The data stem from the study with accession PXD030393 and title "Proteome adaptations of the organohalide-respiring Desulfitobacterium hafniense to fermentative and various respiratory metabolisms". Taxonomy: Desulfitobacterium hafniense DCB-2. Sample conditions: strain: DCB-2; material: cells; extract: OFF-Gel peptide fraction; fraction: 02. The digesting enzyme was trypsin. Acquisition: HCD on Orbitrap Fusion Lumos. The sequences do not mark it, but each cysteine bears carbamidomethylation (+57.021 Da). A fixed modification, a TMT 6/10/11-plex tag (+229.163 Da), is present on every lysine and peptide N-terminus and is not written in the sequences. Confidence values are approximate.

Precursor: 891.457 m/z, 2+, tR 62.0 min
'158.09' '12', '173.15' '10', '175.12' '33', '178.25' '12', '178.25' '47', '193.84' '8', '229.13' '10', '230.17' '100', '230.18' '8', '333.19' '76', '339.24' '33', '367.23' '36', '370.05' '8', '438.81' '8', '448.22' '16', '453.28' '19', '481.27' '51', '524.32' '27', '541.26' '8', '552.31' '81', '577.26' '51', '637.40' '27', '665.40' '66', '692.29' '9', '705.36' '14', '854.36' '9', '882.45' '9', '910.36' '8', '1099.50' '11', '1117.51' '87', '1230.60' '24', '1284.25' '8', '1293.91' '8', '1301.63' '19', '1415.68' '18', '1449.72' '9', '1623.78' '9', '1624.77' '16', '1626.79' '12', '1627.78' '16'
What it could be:
1) HNALPTINDEDSAR (confident)
PTMs: only the fixed ones
Chemical formula: C71[13C]4H121N22[15N]O27
Calculated monoisotopic mass: 1780.8907 Da
Explained intensity: 81%
Source protein: Outer membrane efflux protein (Dhaf_4479, B8FWI2)
Protein positions: 104-117
Peak labels:
y1 +R	175.12
y3 +SA	333.19
y4 +D	448.22
y5 +E	577.26
y6 +D	692.29
y10	1117.51
y11 +L	1230.60
y12 +A	1301.63
y13 +N	1415.68
b1 +H	367.23
b2 +N	481.27
b3 +A	552.31
b4 +L	665.40
b11	1449.72
y1-NH3	158.09
y2-NH3	229.13
y10-H2O	1099.50
a1	339.24
a2	453.28
a3	524.32
a4	637.40
prec-H2O++	882.45
int PTIND	541.26
cleaved tag	230.17